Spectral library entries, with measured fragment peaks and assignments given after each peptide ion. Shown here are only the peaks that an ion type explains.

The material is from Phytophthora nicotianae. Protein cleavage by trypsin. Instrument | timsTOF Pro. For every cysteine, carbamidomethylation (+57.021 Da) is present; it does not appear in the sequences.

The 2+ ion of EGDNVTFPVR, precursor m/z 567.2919
371.244 19 y3
398.131 5 b4-H2O
416.145 3 b4
416.736 1 y7++
487.219 4 a5
497.203 10 b5-H2O
515.211 8 b5
518.311 19 y4
598.240 3 b6-H2O
619.359 100 y5
718.424 15 y6
745.316 5 b7-H2O
832.469 11 y7
947.500 4 y8
1004.508 2 y9
1133.564 18 p
Confidence in the match: 90%

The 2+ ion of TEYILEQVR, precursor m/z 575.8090
366.171 1 a3
394.163 15 b3
402.246 4 y3
507.246 3 b4
531.289 26 y4
644.376 100 y5
739.448 1 y6-H2O
757.461 58 y6
903.506 1 y7-NH3
920.524 84 y7
1031.559 2 y8-H2O
1049.567 1 y8
Confidence in the match: 99%

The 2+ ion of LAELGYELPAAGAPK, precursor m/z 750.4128
314.170 24 b3
350.133 3 internal-GYE
371.193 3 internal-AELG
372.221 5 y4
427.254 6 b4
443.260 4 y5
463.218 5 internal-ELGY
466.258 2 b5-H2O
484.279 12 b5
514.298 2 y6
594.331 2 y7-NH3
611.355 68 y7
629.329 2 b6-H2O
724.439 45 y8
741.906 5 p-NH3++
748.387 4 a7
758.375 7 b7-H2O
776.383 17 b7
835.460 6 y9-H2O
853.482 62 y9
889.463 12 b8
1016.544 41 y10
1073.564 100 y11
1186.648 35 y12
1315.694 21 y13
Confidence in the match: 99%